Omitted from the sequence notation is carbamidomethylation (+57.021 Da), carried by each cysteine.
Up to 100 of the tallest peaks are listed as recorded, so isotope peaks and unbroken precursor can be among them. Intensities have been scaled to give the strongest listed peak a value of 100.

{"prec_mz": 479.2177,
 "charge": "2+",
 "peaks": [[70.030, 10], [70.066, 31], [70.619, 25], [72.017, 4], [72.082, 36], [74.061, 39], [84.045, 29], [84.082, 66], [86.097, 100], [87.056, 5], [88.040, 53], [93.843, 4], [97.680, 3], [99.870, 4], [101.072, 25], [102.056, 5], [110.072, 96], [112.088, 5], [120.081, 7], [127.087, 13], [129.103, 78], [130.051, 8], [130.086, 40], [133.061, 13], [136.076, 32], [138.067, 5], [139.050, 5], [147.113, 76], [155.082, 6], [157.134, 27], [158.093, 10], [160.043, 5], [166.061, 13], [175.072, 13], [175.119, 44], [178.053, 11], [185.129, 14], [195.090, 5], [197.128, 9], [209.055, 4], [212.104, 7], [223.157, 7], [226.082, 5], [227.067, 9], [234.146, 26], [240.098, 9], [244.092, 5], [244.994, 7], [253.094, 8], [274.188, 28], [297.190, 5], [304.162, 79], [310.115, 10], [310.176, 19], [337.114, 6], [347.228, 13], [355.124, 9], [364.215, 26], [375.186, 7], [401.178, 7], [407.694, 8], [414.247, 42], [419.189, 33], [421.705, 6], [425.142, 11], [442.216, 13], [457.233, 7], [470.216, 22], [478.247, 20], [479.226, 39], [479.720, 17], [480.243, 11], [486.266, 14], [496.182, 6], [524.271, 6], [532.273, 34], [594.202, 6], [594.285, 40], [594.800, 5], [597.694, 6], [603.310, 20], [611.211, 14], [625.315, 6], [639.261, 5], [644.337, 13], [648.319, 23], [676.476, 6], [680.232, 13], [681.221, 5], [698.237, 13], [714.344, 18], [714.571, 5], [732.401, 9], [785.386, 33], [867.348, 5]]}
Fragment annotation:
m/z 84.08: imm. K-17
m/z 86.10: imm. L/I
m/z 88.04: a1
m/z 110.07: imm. H
m/z 129.10: y1-18
m/z 130.09: y1-17
m/z 147.11: y1
m/z 310.12: b3
m/z 347.23: y3
m/z 421.71: y8^2+
m/z 425.14: b4
m/z 470.22: prec-18^2+
m/z 496.18: b5
m/z 611.21: b6
m/z 648.32: y6
m/z 680.23: b7-18
m/z 698.24: b7
m/z 785.39: y7
Proposed sequence: DGHDADSIK
How sure: 0.99
Molecular formula: C38H60N12O17; Precursor error: +0.9 ppm; Measured neutral mass: 956.421 Da; Order not shown by the fragments: none

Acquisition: Material from Enterobacter cloacae was analysed. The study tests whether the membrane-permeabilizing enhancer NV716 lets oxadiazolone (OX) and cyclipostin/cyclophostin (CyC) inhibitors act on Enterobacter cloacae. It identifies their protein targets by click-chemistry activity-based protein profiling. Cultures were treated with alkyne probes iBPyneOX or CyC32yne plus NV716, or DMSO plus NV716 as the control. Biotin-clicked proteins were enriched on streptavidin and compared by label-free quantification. Conditions of this sample: strain: ATCC 23355; material: cell lysate; extract: streptavidin enrichment of click-labelled proteins. The protease used was trypsin. The peptides were measured on Q Exactive Plus. Processing: isotope clusters collapsed and converted to charge 1; other peaks left as measured.